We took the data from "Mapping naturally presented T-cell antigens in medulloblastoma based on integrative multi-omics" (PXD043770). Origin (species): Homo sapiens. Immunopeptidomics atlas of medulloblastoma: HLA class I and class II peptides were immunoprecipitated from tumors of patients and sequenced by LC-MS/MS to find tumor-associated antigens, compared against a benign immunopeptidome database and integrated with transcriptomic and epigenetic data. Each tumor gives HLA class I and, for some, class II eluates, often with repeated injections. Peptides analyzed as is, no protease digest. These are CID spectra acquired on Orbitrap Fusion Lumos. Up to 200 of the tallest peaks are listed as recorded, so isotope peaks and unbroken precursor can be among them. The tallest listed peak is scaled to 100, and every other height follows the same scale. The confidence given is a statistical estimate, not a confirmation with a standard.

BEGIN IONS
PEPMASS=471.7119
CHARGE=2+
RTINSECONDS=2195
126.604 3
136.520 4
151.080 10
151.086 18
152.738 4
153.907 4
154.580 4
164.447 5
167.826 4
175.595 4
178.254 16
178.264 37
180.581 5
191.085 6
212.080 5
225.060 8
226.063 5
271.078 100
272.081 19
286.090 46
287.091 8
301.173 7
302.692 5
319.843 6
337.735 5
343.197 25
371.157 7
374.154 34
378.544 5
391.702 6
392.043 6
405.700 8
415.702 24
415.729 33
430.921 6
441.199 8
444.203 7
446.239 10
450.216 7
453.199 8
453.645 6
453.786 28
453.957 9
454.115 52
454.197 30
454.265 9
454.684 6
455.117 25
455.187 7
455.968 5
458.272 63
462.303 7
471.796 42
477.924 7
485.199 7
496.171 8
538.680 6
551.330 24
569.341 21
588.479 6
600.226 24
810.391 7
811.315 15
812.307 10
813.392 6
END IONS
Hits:
1. GPSENDPNL: high
Mods: none; Monoisotopic mass: 941.4090 Da; Share of listed intensity explained: 9%; Bonds covered: 4 of 8; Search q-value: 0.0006; From protein: Tyrosine-protein kinase ABL1 (ABL1, P00519); Location: 57-65; Species: Homo sapiens; Precursor neutral mass: 941.409 Da
Assignments: y3 (343.197), b4 (371.157), y4-17 (441.199), b5 (485.199), b6 (600.226), b8 (811.315)